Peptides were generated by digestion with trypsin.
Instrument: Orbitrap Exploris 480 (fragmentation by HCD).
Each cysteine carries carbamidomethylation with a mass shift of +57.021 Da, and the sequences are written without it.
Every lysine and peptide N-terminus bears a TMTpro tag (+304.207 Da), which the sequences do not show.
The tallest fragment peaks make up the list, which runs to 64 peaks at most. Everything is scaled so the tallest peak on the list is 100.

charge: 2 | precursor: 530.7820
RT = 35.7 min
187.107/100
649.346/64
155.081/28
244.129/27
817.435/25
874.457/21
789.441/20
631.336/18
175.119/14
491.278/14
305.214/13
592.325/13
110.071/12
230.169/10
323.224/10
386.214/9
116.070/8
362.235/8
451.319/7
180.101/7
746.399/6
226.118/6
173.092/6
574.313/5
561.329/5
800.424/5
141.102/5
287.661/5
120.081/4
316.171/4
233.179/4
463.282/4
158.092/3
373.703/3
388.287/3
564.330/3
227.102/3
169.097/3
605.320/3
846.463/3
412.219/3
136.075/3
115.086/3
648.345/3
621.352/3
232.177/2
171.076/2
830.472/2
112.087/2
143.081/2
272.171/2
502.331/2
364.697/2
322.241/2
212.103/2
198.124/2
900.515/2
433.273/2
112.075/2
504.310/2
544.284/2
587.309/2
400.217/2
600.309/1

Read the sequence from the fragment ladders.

Neutral mass 1059.549 Da (precursor m/z 530.7820, 2+).

y-ion series, C-terminus onward, starting at 19.018 (water plus a proton):
y2 187.107: +168.089 = possibly A + P (order not shown)
y3 244.129: +57.022 = G
y5 412.219: +168.090 = possibly A + P (order not shown)
How far from the last y ion to MH+? 648.34 = a gap that this step does not resolve

The b ladder begins at 1.007 (a proton) and is read from the N-terminus:
b1 362.235: +361.228 = G with the terminal +304.21
b2 491.278: +129.043 = E
b3 592.325: +101.047 = T
b4 649.346: +57.021 = G
b5 746.399: +97.053 = P
b6 817.435: +71.036 = A
b7 874.457: +57.022 = G
Spacing between the final b ion and MH+ minus water: 168.09 = possibly A + P (order not shown)

These singly charged ions give only part of the sequence: GETGPAG[168.089].

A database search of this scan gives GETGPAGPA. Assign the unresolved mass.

168.089 Da is PA, whose residues add up to 168.090.
Calculated mass 1059.552 Da; observed 1059.549 Da.

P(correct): 99%
Peak identities: y(2) (187.107), y(3) (244.129), y(5) (412.219), b(1) (362.235), b(2) (491.278), b(3) (592.325), b(4) (649.346), b(5) (746.399), b(6) (817.435), b(7) (874.457), y(2)-H2O (169.097), y(3)-H2O (226.118), b(3)-H2O (574.313), b(4)-H2O (631.336), a(2) (463.282), a(3) (564.330), a(4) (621.352), a(6) (789.441), a(7) (846.463), GP internal (155.081), intact tag (305.214)